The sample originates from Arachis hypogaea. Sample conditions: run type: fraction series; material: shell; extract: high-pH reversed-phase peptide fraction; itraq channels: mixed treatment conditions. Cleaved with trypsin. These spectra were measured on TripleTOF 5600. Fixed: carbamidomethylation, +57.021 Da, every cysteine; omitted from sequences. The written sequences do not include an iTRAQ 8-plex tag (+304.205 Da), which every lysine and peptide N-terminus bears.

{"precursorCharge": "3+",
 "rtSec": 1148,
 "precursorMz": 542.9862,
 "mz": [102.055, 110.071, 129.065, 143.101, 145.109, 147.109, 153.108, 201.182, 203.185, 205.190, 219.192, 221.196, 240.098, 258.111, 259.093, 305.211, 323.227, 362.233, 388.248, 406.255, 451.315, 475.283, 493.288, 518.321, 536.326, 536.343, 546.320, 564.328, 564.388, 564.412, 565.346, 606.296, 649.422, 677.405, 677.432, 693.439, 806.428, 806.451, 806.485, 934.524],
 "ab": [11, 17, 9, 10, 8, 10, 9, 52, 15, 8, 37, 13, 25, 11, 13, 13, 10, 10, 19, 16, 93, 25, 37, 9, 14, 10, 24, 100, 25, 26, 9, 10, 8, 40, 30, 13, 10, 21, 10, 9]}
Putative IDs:
* TSALEQELK	secure
Modifications: only the fixed ones; Elemental formula: C57[13C]14H123N17[15N]2O23; Theoretical neutral mass: 1625.9450 Da; Precursor mass error: -5.0 ppm; Bonds covered: 8 of 8; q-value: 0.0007; Precursor neutral mass: 1625.937 Da
Peak labels: imm(E) at 102.055, cleaved tag at 305.211, b(1) at 406.255, y(1) at 451.315, b(2)-H2O at 475.283, b(2) at 493.288, a(3) at 536.343, b(3)-H2O at 546.320, b(3) at 564.328, y(2) at 564.412, b(4) at 677.405, y(3) at 693.439, b(5) at 806.451, b(6) at 934.524